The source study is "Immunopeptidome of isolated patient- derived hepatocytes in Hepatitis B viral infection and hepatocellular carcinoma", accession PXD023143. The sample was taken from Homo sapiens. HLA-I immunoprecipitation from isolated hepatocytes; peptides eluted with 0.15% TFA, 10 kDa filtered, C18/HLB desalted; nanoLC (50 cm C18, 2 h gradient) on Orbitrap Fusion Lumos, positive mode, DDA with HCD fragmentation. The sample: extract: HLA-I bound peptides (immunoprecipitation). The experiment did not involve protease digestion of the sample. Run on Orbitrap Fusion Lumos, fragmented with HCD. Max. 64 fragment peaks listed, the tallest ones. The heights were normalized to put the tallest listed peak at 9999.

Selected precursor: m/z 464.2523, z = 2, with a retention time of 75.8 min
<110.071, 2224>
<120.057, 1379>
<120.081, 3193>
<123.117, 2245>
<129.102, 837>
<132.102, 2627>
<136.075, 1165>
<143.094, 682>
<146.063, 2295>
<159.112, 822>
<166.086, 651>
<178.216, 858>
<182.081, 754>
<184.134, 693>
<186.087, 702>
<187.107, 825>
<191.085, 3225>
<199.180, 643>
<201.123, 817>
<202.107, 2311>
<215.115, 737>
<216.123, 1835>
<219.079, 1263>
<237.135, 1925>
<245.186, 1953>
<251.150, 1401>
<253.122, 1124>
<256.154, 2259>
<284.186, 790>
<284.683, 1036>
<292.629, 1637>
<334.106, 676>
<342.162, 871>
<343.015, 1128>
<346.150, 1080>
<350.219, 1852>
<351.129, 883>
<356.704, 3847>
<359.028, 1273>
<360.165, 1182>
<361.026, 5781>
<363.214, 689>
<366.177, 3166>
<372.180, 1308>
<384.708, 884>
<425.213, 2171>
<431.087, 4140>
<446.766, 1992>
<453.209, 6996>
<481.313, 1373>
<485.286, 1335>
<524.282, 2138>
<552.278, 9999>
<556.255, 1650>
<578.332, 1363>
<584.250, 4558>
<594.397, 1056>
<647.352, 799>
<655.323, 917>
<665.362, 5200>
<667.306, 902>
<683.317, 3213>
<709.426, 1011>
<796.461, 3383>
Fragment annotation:
- y1 +L, 132.102
- y2 +L, 245.186
- y4 +HV, 481.313
- y5 +L, 594.397
- y6 +D, 709.426
- y7 +S, 796.461
- b2 +MS, 219.079
- b3 +D, 334.106
- b5 +LH, 584.250
- b5++, 292.629
- b6 +V, 683.317
- b6++, 342.162
- a2, 191.085
- a5, 556.255
- a6, 655.323
- LHV internal, 350.219
- DLH internal, 366.177
- SDLH internal, 453.209
- imm H, 110.071
Call: MSDLHVLL
Conf.: 99%
Mods: none
Molecular formula: C41H70N10O12S
Calculated monoisotopic mass: 926.4895 Da
Precursor mass error: +0.5 ppm
Explained intensity: 35%
Bond coverage: 7 of 7
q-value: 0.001
Protein: Factor VII-activating protease (HABP2, Q14520)
Species: Homo sapiens
Residues the ladder does not order: none